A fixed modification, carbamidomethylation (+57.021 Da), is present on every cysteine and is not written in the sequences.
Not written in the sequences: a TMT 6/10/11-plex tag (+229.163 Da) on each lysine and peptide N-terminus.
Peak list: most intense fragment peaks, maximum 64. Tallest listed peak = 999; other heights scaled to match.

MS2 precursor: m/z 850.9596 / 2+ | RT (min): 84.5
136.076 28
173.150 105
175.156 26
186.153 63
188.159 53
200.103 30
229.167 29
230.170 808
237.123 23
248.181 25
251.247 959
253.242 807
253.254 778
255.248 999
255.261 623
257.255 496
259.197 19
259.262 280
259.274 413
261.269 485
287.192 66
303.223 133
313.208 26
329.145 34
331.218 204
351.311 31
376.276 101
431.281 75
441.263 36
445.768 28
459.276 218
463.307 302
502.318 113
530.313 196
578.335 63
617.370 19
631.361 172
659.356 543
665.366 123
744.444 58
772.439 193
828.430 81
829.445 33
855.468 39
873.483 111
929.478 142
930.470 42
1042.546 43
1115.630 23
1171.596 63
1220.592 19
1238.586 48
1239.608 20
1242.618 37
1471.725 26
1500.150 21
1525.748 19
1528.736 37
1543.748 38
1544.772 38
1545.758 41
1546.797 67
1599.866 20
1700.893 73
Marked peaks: 376.276: y(1)+; 463.307: y(2)+; 578.335: y(3)+; 665.366: y(4)+; 828.430: y(5)+; 929.478: y(6)+; 1171.596: y(8)+; 331.218: b(1)+; 459.276: b(2)+; 530.313: b(3)+; 659.356: b(4)+; 772.439: b(5)+; 873.483: b(6)+; 441.263: b(2)-H2O+; 1220.592: b(9)-H2O+; 303.223: a(1)+; 431.281: a(2)+; 502.318: a(3)+; 631.361: a(4)+; 744.444: a(5)+; 329.145: int(QAE); 136.076: Y immonium; 230.170: tag ion
What it could be: {"TQAEITYSDSK": 0.99}
Modifications: only the fixed ones | Chemical formula: C68[13C]8H123N15[15N]2O26 | Precursor mass error: +0.7 ppm | Neutral mass: 1699.905 Da | Order not shown by the fragments: none

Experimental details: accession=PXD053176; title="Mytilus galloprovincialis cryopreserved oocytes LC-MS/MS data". The sample was obtained from Mytilus galloprovincialis. Recorded for this sample: material: oocytes; multiplexed conditions: seawater control, DMSO 1.5 M, ethylene glycol 1.5 M, each cryoprotectant with flash freezing or monitored slow freezing; fraction: 5. Proteins were cut into peptides with trypsin. MS/MS acquired on LTQ Orbitrap Elite.